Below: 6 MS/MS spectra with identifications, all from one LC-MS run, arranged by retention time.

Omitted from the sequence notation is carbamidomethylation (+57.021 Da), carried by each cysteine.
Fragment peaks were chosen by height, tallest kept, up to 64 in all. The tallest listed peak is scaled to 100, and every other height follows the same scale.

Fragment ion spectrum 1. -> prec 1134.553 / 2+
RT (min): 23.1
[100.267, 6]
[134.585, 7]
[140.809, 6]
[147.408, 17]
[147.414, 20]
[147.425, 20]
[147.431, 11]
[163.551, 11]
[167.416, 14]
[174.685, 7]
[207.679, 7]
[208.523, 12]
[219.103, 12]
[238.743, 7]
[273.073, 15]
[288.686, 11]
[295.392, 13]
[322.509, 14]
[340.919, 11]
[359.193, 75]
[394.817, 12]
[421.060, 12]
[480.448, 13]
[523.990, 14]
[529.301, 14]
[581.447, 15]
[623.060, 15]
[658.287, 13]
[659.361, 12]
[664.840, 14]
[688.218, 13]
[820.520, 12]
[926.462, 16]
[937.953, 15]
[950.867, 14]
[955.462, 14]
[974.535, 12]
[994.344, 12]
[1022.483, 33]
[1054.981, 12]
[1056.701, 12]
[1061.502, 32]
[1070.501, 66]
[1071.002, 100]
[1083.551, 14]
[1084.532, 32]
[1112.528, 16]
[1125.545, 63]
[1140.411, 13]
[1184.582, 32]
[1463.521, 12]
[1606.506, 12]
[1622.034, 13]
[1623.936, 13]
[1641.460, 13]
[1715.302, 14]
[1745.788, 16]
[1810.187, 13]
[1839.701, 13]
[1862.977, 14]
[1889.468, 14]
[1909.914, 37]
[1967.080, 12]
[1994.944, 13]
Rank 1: KPPTVSESQETPAGNSEGLPDK (probable)
Modifications: none
Chemical formula: C95H154N26O38
Neutral mass: 2267.091 Da
Order not fixed by the main ion series: P2-V5, S6-T11, P12-E17, G18-L19, P20-D21
Peak assignments:
359.193: y3
529.301: y5
1084.532: y11
1745.788: y17
1070.501: y21++
1184.582: b11
1909.914: b19
955.462: b19++
1061.502: b21++
1125.545: prec-H2O++
1071.002: y21++ iso1

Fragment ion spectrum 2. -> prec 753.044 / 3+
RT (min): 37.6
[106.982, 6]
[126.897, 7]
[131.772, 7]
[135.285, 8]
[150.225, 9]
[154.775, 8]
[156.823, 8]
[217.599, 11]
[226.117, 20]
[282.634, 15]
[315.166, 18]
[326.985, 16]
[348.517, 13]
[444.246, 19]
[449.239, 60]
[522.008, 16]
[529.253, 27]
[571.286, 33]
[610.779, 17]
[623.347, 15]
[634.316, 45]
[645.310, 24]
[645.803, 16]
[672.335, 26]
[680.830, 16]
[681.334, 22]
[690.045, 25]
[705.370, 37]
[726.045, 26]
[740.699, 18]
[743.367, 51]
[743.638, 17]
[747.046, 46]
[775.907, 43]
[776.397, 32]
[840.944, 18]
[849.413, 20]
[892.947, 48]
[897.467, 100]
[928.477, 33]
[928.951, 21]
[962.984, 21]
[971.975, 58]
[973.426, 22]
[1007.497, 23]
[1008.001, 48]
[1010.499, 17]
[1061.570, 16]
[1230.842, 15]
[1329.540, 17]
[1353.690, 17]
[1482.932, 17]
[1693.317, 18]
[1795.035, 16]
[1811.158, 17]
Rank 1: GSVASASFPVSPLCPQEVPEAK (probable)
Modifications: only the fixed ones
Chemical formula: C99H157N25O33S
Neutral mass: 2256.110 Da
Order not fixed by the main ion series: G1-V3, S7-F8, P9-S11, P12-L13, P15-V18, P19-K22
Peak assignments:
444.246: y4
897.467: y8
449.239: y8++
529.253: y9++
634.316: y11++
775.907: y14++
892.947: y16++
928.477: y17++
971.975: y18++
1007.497: y19++
315.166: b4
962.984: y18-H2O++
226.117: b3-H2O
747.046: prec-H2O+++
1008.001: y19++ iso1

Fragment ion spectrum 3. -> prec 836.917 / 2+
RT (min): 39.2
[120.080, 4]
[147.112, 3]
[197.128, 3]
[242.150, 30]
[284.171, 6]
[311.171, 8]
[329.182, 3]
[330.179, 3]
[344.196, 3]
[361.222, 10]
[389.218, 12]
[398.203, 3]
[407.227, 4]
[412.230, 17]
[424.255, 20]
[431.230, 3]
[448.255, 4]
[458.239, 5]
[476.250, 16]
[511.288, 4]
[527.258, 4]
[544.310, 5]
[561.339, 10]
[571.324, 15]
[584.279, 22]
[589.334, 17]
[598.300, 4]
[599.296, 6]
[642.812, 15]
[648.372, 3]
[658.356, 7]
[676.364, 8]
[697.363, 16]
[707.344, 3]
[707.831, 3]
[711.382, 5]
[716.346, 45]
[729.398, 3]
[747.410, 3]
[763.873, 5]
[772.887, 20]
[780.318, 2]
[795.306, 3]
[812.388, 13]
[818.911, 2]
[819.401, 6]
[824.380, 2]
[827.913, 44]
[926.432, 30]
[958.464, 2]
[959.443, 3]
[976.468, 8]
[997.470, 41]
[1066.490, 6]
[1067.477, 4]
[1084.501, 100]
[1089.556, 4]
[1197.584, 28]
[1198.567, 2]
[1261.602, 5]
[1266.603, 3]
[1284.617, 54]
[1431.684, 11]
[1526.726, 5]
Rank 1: GALFSLSANDIGDGAHK (secure)
Modifications: none
Chemical formula: C72H113N21O25
Neutral mass: 1671.819 Da
Order not fixed by the main ion series: G1-A2, G14-A15
Peak assignments:
147.112: y1
284.171: y2
412.230: y4
527.258: y5
584.279: y6
697.363: y7
812.388: y8
926.432: y9
997.470: y10
1084.501: y11
1197.584: y12
599.296: y12++
1284.617: y13
642.812: y13++
1431.684: y14
716.346: y14++
772.887: y15++
242.150: b3
389.218: b4
476.250: b5
589.334: b6
676.364: b7
747.410: b8
976.468: b10
1089.556: b11
1261.602: b13
1526.726: b16
1066.490: y11-H2O
1067.477: y11-NH3
1266.603: y13-H2O
707.344: y14-H2O++
707.831: y14-NH3++
458.239: b5-H2O
571.324: b6-H2O
658.356: b7-H2O
729.398: b8-H2O
958.464: b10-H2O
959.443: b10-NH3
361.222: a4
448.255: a5
561.339: a6
648.372: a7
827.913: prec-H2O++
120.080: imm F

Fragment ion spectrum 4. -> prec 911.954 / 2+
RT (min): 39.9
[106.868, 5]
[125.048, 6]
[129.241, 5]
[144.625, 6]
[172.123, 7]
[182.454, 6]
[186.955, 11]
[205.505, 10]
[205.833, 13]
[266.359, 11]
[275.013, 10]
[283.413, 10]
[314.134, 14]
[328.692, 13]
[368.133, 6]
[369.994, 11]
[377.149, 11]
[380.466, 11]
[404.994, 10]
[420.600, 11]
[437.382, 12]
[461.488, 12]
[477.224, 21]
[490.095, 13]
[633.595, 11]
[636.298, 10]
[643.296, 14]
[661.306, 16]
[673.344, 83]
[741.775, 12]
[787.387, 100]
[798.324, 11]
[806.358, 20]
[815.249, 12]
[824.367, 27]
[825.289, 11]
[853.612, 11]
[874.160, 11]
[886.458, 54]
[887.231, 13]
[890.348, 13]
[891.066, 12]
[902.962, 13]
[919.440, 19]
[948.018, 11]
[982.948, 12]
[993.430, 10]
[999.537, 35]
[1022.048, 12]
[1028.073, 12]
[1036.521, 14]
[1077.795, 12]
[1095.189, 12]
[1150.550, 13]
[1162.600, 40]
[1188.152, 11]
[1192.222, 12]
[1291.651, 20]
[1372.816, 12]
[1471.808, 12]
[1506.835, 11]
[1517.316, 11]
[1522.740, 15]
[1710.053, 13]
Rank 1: TVTTEEYLVNPVGMNR (probable)
Modifications: none
Chemical formula: C78H127N21O27S
Neutral mass: 1821.893 Da
Order not fixed by the main ion series: T1-E5, P11-V12, G13-R16
Peak assignments:
477.224: y4
673.344: y6
787.387: y7
886.458: y8
999.537: y9
1162.600: y10
1291.651: y11
661.306: b6
824.367: b7
1036.521: b9
1150.550: b10
643.296: b6-H2O
806.358: b7-H2O
919.440: b8-H2O

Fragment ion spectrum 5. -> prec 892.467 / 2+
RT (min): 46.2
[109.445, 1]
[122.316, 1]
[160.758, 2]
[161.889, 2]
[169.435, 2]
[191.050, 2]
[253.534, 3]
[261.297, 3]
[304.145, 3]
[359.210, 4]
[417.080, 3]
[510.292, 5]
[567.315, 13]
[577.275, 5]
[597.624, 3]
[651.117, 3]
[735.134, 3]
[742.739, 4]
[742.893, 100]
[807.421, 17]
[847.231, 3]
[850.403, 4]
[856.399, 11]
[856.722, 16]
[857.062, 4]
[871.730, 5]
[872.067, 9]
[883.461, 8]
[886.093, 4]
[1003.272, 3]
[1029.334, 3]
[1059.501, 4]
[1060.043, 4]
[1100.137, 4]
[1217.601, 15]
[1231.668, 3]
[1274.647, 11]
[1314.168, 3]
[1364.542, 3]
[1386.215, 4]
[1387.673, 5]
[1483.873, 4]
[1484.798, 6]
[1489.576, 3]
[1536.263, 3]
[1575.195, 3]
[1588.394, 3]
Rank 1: GLEPLGPETTLVSMSPR (probable)
Modifications: none
Chemical formula: C77H130N20O26S
Neutral mass: 1782.919 Da
Order not fixed by the main ion series: G1-L2, P4-L5, P7-V12, S13-M14, S15-R17
Peak assignments:
359.210: y3
577.275: y5
1217.601: y11
1274.647: y12
1484.798: y14
742.893: y14++
807.421: y15++
510.292: b5
567.315: b6
883.461: prec-H2O++

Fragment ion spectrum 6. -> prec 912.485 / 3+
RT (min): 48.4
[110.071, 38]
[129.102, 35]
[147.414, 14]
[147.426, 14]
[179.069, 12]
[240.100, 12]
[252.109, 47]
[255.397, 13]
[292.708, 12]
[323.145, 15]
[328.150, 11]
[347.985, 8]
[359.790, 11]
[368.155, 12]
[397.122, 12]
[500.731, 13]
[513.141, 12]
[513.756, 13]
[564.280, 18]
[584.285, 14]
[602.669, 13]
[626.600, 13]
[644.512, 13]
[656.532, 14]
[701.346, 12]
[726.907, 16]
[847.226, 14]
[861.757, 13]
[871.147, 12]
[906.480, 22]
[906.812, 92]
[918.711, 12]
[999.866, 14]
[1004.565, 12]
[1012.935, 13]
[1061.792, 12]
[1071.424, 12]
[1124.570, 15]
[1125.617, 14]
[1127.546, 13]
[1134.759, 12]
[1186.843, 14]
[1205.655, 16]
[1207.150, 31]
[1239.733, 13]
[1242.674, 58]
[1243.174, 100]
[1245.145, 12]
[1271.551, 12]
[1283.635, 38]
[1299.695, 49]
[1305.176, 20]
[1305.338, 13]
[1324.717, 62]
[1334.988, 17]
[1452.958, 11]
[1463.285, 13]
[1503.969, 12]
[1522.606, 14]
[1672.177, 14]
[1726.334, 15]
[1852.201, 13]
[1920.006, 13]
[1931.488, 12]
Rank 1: HNAYEINAITGVKPYFTDVLLQTK (probable)
Modifications: none
Chemical formula: C126H195N31O37
Neutral mass: 2734.433 Da
Order not fixed by the main ion series: E5-I6, N7-I9, G11-V12, P14-K24
Peak assignments:
1324.717: y11
726.907: y12++
1004.565: y18++
1125.617: y20++
1207.150: y21++
1242.674: y22++
1299.695: y23++
252.109: b2
323.145: b3
513.756: b9++
1127.546: b10
564.280: b10++
1283.635: b12
129.102: y1-H2O
906.480: prec-H2O+++
906.812: prec-NH3+++
110.071: imm H
1243.174: y22++ iso1

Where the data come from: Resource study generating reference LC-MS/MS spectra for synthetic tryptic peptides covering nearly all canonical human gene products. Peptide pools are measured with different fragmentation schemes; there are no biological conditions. Peptides were fragmented with HCD. No biological sample was used; the peptides were synthesised.